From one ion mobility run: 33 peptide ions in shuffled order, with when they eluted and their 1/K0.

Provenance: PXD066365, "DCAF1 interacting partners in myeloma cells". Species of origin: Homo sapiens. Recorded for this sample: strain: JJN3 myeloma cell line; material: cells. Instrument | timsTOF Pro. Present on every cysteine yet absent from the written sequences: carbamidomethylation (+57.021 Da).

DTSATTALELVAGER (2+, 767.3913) RT 88.7 min; 1/K0 = 1.058
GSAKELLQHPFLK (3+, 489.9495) RT 58.4 min; 1/K0 = 0.773
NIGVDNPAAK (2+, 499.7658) RT 39.0 min; 1/K0 = 0.815
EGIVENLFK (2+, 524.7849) RT 82.4 min; 1/K0 = 0.842
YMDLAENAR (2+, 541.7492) RT 48.3 min; 1/K0 = 0.857
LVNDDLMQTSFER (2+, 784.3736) RT 77.0 min; 1/K0 = 1.006
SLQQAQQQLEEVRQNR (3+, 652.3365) RT 56.8 min; 1/K0 = 0.868
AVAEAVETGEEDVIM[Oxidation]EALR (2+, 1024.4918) RT 99.7 min; 1/K0 = 1.160
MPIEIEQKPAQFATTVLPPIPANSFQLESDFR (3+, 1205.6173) RT 107.9 min; 1/K0 = 1.119
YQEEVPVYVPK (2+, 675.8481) RT 67.1 min; 1/K0 = 0.935
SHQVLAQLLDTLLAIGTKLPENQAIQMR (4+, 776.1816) RT 116.7 min; 1/K0 = 0.999
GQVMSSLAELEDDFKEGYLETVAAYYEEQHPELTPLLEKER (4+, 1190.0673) RT 113.9 min; 1/K0 = 1.270
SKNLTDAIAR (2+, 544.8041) RT 38.5 min; 1/K0 = 0.866
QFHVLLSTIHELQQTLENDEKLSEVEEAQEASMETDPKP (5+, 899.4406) RT 109.7 min; 1/K0 = 1.072
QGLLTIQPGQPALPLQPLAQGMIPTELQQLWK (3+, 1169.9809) RT 117.8 min; 1/K0 = 1.144
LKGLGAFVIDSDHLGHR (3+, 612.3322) RT 69.1 min; 1/K0 = 0.880
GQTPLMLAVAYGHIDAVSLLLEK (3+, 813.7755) RT 112.2 min; 1/K0 = 0.964
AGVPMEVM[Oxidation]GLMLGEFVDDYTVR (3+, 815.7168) RT 115.8 min; 1/K0 = 1.058
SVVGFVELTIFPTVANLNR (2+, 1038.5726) RT 113.8 min; 1/K0 = 1.191
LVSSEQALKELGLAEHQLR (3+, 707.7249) RT 87.4 min; 1/K0 = 0.975
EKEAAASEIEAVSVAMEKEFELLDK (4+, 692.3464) RT 110.9 min; 1/K0 = 0.937
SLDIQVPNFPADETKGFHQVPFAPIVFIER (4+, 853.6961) RT 108.6 min; 1/K0 = 0.982
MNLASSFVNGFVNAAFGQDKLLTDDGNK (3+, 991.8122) RT 112.3 min; 1/K0 = 1.049
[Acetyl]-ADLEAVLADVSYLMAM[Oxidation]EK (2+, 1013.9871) RT 119.3 min; 1/K0 = 1.293
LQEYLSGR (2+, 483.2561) RT 43.3 min; 1/K0 = 0.803
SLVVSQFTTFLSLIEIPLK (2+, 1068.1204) RT 118.9 min; 1/K0 = 1.232
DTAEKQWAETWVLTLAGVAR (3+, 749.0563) RT 111.0 min; 1/K0 = 0.998
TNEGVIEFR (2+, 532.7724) RT 55.8 min; 1/K0 = 0.831
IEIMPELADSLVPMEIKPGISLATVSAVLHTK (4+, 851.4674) RT 112.8 min; 1/K0 = 1.115
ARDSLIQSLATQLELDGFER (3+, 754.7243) RT 107.1 min; 1/K0 = 0.924
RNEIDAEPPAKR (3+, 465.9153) RT 13.7 min; 1/K0 = 0.745
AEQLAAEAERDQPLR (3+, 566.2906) RT 52.1 min; 1/K0 = 0.809
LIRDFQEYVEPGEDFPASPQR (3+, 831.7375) RT 87.0 min; 1/K0 = 0.915